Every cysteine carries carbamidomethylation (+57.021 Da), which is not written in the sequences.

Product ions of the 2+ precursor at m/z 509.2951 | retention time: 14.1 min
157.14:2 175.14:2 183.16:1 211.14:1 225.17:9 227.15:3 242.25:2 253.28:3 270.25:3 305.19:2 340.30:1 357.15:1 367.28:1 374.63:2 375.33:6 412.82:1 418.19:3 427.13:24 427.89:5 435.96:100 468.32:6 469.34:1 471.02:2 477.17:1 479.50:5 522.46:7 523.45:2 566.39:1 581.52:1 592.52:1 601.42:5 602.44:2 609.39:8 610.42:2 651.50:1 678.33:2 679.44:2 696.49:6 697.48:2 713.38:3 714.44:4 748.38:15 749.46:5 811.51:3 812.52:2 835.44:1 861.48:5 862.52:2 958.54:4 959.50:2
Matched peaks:
| m/z | ion |
|---|---|
| 242.25 | a2 |
| 253.28 | b2-NH3 |
| 270.25 | b2 |
| 427.13 | b7²⁺ |
| 468.32 | a4 |
| 522.46 | y4 |
| 523.45 | y4 isotope |
| 609.39 | b5 |
| 610.42 | b5 isotope |
| 678.33 | b6-H2O |
| 696.49 | b6 |
| 697.48 | b6 isotope |
| 748.38 | y6 |
| 749.46 | y6 isotope |
| 861.48 | y7 |
| 862.52 | y7 isotope |
Proposed sequence: RLPEISRF
Confidence in the match: near certain
Calculated mass: 1016.5767 Da | Error: -1.0 ppm | Intensity explained: 34% | Cleavages seen: 6 of 7 | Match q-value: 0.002 | Protein: Vitamin K-dependent protein S (PROS1, P07225) | Residues: 316-323 | Species: Homo sapiens | Precursor neutral mass: 1016.576 Da | Residues the ladder does not order: P3-E4

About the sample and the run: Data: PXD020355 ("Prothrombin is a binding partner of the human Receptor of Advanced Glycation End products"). Organism: Homo sapiens. Experimental condition: material: plasma; extract: pull-down eluate, SDS-PAGE gel band, trypsin and chymotrypsin in-gel digest; fraction: gel spot 14. enzyme=chymotrypsin. MS2 spectra: CID, acquired on LTQ Orbitrap. Fragments were measured at unit resolution, so match them within 0.5 m/z.